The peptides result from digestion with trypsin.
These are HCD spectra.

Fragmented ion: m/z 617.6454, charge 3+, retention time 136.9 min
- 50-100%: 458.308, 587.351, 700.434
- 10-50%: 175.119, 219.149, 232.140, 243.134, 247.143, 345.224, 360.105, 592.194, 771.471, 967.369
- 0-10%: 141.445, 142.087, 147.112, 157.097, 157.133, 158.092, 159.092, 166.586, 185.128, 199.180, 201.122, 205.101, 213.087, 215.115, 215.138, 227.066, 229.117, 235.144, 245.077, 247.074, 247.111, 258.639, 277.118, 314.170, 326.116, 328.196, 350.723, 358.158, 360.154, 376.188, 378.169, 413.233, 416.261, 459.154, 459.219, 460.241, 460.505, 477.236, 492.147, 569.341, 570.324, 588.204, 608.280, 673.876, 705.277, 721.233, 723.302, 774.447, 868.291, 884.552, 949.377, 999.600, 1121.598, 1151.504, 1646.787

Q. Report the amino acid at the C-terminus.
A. Arginine [R].

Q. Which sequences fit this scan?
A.
1. VFETMDEDLAIEILGR | 99%

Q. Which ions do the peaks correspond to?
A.
157.133,int. LA-CO
158.092,y1-NH3
175.119,y1
185.128,int. LA
201.122,int. DL-CO
215.115,y2-NH3
215.138,int. IE-CO
219.149,a2
227.066,int. DE-H2O
229.117,int. DL
232.140,y2
243.134,int. IE
245.077,int. DE
247.074,int. MD
247.143,b2
277.118,int. FE
314.170,int. AIE
328.196,y3-NH3
345.224,y3
350.723,y6++
358.158,int. EDL
360.105,int. DED
376.188,b3
458.308,y4
459.219,b4-H2O
477.236,b4
569.341,y5-H2O
570.324,y5-NH3
587.351,y5
608.280,b5
700.434,y6
723.302,b6
771.471,y7
884.552,y8
967.369,b8
1151.504,b10

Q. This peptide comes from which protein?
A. Magnesium transporter MgtE intracellular domain-containing protein (AZI85_00270, A0A150WVA7, Bdellovibrio bacteriovorus), residues 218 to 233 (shared; other genes: 2).